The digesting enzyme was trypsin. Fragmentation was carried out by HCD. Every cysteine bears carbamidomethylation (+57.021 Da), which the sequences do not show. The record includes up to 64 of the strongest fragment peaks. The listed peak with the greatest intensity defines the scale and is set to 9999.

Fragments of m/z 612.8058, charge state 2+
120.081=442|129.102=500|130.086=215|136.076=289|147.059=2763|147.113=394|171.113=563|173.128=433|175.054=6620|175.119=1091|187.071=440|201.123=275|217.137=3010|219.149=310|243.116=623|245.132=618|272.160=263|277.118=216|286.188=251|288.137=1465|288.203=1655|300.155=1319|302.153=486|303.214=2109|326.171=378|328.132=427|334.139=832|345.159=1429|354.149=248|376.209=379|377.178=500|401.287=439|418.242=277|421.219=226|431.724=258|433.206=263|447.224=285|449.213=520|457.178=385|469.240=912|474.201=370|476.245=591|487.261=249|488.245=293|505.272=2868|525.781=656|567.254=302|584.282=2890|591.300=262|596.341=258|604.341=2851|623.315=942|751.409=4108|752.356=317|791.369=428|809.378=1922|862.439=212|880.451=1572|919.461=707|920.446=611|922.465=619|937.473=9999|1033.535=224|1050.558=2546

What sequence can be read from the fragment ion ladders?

At charge 2+, a precursor m/z of 612.8058 gives a neutral mass of 1223.597 Da.

y-ion series, C-terminus onward, starting at 19.018 (water plus a proton):
y1 147.113: +128.095 = K
y2 303.214: +156.101 = R
y3 418.242: +115.028 = D
y4 505.272: +87.030 = S
y5 604.341: +99.069 = V
y6 751.409: +147.068 = F
y7 880.451: +129.042 = E
y8 937.473: +57.022 = G
y9 1050.558: +113.085 = L/I
Step from the final y ion to the whole peptide (MH+): 174.05 = perhaps S + S

Start at 1.007 (a proton) and follow the b series from the N-terminus:
b(n) 175.054: +174.047 = perhaps S + S
b(n) 288.137: +113.083 = L/I
b(n) 345.159: +57.022 = G
b(n) 474.201: +129.042 = E

Combined: {174.047}LGEFVSDRK. These steps give only the mass of each gap. Each L may be isoleucine.

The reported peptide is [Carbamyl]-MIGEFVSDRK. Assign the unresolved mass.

174.047 Da is [Carbamyl]-M, whose residues add up to 174.046.
Total: 1223.597 Da calculated, 1223.597 Da from the precursor.

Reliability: secure, 99%
Ion assignments:
120.081	immonium F
129.102	y1-H2O
130.086	y1-NH3
147.059	a1
147.113	y1
171.113	internal-IG
175.054	b1
187.071	internal-GE
277.118	internal-EF
286.188	y2-NH3
288.137	b2
300.155	internal-IGE
303.214	y2
334.139	internal-GEF
345.159	b3
376.209	y6++
418.242	y3
431.724	y7-H2O++
433.206	internal-GEFV
447.224	internal-IGEF
469.240	y8++
474.201	b4
487.261	y4-H2O
488.245	y4-NH3
505.272	y4
525.781	y9++
604.341	y5
751.409	y6
862.439	y7-H2O
880.451	y7
919.461	y8-H2O
920.446	y8-NH3
937.473	y8
1033.535	y9-NH3
1050.558	y9